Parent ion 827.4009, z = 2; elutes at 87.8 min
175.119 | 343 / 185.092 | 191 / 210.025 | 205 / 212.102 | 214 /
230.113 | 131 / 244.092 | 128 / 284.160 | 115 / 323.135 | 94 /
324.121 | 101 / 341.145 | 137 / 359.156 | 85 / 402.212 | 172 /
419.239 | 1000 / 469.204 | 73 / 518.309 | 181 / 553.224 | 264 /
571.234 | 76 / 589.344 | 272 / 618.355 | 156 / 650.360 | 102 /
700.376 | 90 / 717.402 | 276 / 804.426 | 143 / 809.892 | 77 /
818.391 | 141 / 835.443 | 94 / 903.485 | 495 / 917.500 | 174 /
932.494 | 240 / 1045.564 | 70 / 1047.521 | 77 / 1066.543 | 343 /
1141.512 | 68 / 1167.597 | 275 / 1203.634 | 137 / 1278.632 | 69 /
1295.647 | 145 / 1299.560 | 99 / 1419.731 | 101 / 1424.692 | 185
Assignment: QTEQTYWQAVPFR (prob. 0.99)
PTMs: none
Elemental formula: C76H108N20O22
Calculated monoisotopic mass: 1652.7947 Da
Precursor error: -4.5 ppm
Share of listed intensity explained: 64%
Backbone bonds with an ion: 10 of 12
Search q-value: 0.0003
Protein: Thrombospondin-4a (thbs4a, A0A1S3PF42)
Organism: Salmo salar
Residues whose order the peaks leave open: Q1-T2, P11-F12
Fragment ions: 175.12 -> y1, 212.10 -> b2-18, 230.11 -> b2, 341.15 -> b3-18, 359.16 -> b3, 402.21 -> y3-17, 419.24 -> y3, 469.20 -> b4-18, 518.31 -> y4, 571.23 -> b5-17, 589.34 -> y5, 700.38 -> y6-17, 717.40 -> y6, 818.39 -> precursor-18^2+, 903.49 -> y7, 1066.54 -> y8, 1167.60 -> y9, 1278.63 -> y10-17, 1295.65 -> y10, 1424.69 -> y11

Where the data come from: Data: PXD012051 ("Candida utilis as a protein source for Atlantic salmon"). Material from Salmo salar was analysed. Recorded for this sample: material: blood plasma. The proteins were cleaved with trypsin. The data come from Q Exactive.